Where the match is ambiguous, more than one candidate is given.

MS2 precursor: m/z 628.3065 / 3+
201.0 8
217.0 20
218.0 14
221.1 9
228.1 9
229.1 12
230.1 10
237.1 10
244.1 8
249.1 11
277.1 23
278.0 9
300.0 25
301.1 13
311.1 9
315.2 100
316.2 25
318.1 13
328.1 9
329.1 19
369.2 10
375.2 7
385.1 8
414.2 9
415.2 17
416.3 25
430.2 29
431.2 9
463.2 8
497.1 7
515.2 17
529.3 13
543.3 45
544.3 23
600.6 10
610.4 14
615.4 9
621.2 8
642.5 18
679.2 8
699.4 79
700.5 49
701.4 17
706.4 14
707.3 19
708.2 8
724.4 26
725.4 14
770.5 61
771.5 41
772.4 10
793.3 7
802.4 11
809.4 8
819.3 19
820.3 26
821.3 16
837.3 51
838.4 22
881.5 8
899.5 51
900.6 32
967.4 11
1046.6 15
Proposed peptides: {"TDTYENLFEAGVIDPAK": 0.99}
Mods: none
Calculated mass: 1881.8996 Da
Error: -1.0 ppm
Share of listed intensity explained: 54%
Precursor neutral mass: 1881.898 Da
Cleavage: one end was not made by the enzyme
Residues the ladder does not order: T1-T3, Y4-E5, P15-K17
Peak annotations: 315.2 y3; 318.1 b3; 430.2 y4; 431.2 y4 iso1; 463.2 b4-H2O; 543.3 y5; 610.4 b5; 621.2 b11++; 642.5 y6; 699.4 y7; 707.3 b6-NH3; 708.2 b6-NH3 iso1; 724.4 b6; 725.4 b6 iso1; 770.5 y8; 809.4 a7; 820.3 b7-NH3; 821.3 b7-NH3 iso1; 837.3 b7; 838.4 b7 iso1; 881.5 y9-H2O; 899.5 y9; 900.6 y9 iso1; 1046.6 y10

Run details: The sample was obtained from Arabidopsis thaliana. The protein sample was treated with trypsin for digestion. Fragmentation by HCD; spectra measured on Orbitrap Fusion. MS2 resolution: low (0.5 m/z tolerance).